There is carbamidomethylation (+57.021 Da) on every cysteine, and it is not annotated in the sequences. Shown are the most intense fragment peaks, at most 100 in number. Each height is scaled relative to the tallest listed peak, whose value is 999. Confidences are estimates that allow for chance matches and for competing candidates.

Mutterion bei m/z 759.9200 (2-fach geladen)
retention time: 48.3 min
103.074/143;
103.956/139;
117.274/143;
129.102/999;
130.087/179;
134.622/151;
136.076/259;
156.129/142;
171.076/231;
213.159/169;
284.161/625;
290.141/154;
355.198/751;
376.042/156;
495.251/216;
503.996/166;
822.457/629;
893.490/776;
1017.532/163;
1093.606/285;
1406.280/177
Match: [Acetyl]-AGLAASLAGPHSIVGR
Conf.: 40%
Observed mass: 1517.825 Da
Peak identities: 822.457 y8, 893.490 y9, 1093.606 y11, 171.076 b2, 284.161 b3, 355.198 b4, 495.251 b6-H2O, 213.159 int IV

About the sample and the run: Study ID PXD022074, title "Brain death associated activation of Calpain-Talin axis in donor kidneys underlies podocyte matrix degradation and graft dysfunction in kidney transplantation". Sample source (organism): Homo sapiens. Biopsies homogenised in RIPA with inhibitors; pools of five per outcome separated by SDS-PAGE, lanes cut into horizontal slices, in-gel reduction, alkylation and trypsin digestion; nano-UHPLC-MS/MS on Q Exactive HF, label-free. Sample details: run type: fraction series; material: kidney cortex biopsy, pooled; fraction: gel slice 17. Protease for the digest: trypsin. Acquisition instrument: Q Exactive HF.